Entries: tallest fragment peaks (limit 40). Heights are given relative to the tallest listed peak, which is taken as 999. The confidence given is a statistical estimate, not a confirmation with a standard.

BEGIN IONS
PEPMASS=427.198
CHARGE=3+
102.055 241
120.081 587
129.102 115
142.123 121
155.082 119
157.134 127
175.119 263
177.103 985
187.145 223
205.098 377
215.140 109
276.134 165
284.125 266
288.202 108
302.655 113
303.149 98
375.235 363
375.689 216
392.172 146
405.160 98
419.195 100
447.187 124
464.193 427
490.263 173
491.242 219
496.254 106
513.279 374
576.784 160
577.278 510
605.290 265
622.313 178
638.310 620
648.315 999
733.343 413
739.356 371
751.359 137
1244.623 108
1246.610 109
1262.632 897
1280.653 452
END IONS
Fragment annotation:
y1 +R 175.12
y2 +I 288.20
y3 +S 375.24
y4 +D 490.26
y5 +D 605.29
y5^2+ 303.15
b2 +GP 155.08
b3 +E 284.13
b4 +Y 447.19
a4 419.20
E immonium 102.06
Best candidate: GPEYVEDDSIR
Assignment confidence: 0.99
Mods: none
Molecular formula: C54H82N14O22
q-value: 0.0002
Species: Sordaria macrospora
Neutral mass: 1278.572 Da
Order taken from the database: G1-P2, V5-E6

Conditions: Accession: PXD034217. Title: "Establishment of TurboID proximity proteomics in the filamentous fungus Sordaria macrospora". In terms of species, the sample is from Sordaria macrospora. Sample details: material: mycelium; medium: Sordaria Westergaard's medium with 50 nM biotin and 40 mg/L arginine; time: 4 days growth; treatment: biotin boost 10 µM, 30 min; extract: biotin affinity purification (Strep-Tactin). The protease here was trypsin. Measurements were performed with Q Exactive HF as the instrument. Fragment peaks have been charge-reduced to 1+ wherever their charge could be determined.